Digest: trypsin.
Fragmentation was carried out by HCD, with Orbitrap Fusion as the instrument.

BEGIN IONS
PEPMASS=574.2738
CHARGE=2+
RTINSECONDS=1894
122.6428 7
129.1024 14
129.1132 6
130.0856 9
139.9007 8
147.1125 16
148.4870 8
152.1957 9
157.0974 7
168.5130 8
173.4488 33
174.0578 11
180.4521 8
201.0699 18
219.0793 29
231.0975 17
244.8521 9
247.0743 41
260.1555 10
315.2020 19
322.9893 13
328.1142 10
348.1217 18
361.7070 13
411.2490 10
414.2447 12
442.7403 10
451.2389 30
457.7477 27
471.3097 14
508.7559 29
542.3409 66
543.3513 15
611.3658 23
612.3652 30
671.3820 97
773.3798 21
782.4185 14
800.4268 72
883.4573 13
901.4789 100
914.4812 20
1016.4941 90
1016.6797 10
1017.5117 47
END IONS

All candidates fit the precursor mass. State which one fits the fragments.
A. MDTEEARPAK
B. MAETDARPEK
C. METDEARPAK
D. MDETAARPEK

A, i.e. MDTEEARPAK.

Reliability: 99%
Marked peaks: y1-H2O 129.10; immonium R 129.11; y1-NH3 130.09; y1 147.11; a2 219.08; TE internal 231.10; b2 247.07; y3 315.20; b3 348.12; y8++ 451.24; y9++ 508.76; y5 542.34; y6 671.38; y7-H2O 782.42; y7 800.43; y8-H2O 883.46; y8 901.48; y9 1016.49